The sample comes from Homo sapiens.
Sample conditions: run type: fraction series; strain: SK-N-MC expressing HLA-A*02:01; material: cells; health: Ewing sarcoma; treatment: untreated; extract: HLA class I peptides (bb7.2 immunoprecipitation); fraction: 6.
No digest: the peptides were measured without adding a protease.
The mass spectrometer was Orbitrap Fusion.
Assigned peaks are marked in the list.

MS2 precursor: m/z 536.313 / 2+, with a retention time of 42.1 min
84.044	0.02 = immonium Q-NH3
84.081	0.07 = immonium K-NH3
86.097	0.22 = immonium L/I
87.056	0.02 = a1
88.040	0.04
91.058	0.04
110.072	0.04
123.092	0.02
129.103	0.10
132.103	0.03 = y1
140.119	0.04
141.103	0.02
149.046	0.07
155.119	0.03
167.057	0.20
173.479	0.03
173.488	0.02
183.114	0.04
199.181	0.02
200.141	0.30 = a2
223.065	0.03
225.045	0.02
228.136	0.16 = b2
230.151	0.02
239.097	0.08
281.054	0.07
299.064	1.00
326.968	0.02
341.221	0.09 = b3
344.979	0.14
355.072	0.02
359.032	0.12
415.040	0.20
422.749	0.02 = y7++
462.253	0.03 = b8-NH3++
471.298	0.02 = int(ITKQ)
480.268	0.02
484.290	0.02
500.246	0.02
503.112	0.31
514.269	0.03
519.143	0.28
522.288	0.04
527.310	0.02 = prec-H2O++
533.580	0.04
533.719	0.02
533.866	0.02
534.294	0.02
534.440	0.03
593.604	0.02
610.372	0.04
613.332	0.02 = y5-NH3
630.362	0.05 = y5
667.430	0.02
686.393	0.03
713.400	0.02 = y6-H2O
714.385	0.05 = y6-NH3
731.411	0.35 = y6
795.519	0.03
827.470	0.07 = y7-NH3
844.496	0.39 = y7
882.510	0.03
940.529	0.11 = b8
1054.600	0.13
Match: NLITKQNQL (probable)
Elemental formula: C46H82N14O15
Calculated monoisotopic mass: 1070.6084 Da
Matched intensity: 37%
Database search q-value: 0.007
Residues the ladder does not order: N1-L2, K5-Q8